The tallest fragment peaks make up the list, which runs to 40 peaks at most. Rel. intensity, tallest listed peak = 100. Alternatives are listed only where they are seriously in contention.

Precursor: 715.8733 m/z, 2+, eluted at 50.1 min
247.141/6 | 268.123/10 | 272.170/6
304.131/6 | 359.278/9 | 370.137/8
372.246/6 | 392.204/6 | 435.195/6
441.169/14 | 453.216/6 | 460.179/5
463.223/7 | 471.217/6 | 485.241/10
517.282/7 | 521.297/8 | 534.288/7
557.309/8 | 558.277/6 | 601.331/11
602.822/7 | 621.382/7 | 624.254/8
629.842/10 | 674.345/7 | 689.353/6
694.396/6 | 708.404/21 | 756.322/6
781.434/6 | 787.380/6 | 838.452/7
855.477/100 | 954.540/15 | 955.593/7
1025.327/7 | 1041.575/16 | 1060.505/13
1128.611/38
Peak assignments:
| m/z | ion |
|---|---|
| 272.170 | y2 +PR |
| 621.382 | y5 +IHV |
| 708.404 | y6 +S |
| 855.477 | y7 +F |
| 954.540 | y8 +V |
| 1041.575 | y9 +S |
| 521.297 | y9++ |
| 1128.611 | y10 +S |
| 1060.505 | b11 |
| 838.452 | y7-NH3 |
| 247.141 | int. VF |
Peptide call: SSGASSVFSIHVPR
Conf.: confident
Other candidates: none
Elemental formula: C62H99N19O20
Calculated monoisotopic mass: 1429.7314 Da
Matched intensity: 52%
Bonds covered: 8 of 13
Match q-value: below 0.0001
Source protein: Transcobalamin-2-like (LOC113049414, A0A6P6K905)
Measured neutral mass: 1429.732 Da
Residues the ladder does not order: S1-A4, I10-H11, P13-R14

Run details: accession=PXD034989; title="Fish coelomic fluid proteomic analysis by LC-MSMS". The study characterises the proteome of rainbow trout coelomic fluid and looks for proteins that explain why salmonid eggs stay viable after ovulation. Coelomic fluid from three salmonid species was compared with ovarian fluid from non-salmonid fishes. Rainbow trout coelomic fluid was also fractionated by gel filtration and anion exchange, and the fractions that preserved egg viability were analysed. The peptides come from proteins digested with trypsin. Which instrument? timsTOF Pro.